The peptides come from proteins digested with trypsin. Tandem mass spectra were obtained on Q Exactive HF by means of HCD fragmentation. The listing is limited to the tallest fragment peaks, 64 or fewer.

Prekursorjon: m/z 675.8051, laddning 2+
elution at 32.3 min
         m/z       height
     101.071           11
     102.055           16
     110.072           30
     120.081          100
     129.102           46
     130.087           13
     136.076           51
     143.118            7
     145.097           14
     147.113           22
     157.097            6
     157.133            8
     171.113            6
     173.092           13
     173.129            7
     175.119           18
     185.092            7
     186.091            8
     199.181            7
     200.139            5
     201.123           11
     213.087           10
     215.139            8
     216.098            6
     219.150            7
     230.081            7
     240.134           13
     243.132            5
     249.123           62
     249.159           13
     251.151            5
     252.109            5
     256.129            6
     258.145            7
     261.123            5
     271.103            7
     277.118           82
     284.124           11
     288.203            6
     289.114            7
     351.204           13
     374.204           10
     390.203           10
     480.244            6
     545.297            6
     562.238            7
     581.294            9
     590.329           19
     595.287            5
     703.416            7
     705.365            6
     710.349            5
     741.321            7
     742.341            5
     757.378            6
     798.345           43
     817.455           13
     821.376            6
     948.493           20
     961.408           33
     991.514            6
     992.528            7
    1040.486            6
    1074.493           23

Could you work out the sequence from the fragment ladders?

Neutral precursor mass: 1349.596 Da, from m/z 675.8051 at charge 2+.

y series read C-terminus first; origin at water plus a proton (19.018):
y1 147.113: +128.095 = K
y3 351.204: +204.091 = a gap, perhaps F + G
y4 480.244: +129.040 = E
y5 581.294: +101.050 = T
y6 741.321: +160.027 = C(+57.02)
y7 798.345: +57.024 = G
y8 961.408: +163.063 = Y
y9 1074.493: +113.085 = L/I
Gap between the last y ion and the whole peptide (MH+): 276.11 = a gap, perhaps E + F

With a proton (1.007) as the starting point, the b ladder from the N-terminus reads:
b2 277.118: +276.111 = a gap, perhaps E + F
b3 390.203: +113.085 = L/I

Partial sequence: {276.111}LYGC(cam)TE{204.091}K. Leu and Ile weigh the same, so both are written L.

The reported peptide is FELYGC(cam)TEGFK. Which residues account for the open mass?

Gap 276.111 -> FE (276.111)
Gap 204.091 -> GF (204.090)
The whole peptide comes to 1349.596 Da, against 1349.596 measured.

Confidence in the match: 99%
Peak annotations:
102.055 imm. E
120.081 imm. F
129.102 y1-H2O
130.087 y1-NH3
136.076 imm. Y
147.113 y1
215.139 internal EL-CO
243.132 internal EL
249.123 a2
277.118 b2
351.204 y3
390.203 b3
480.244 y4
581.294 y5
741.321 y6
798.345 y7
961.408 y8
1074.493 y9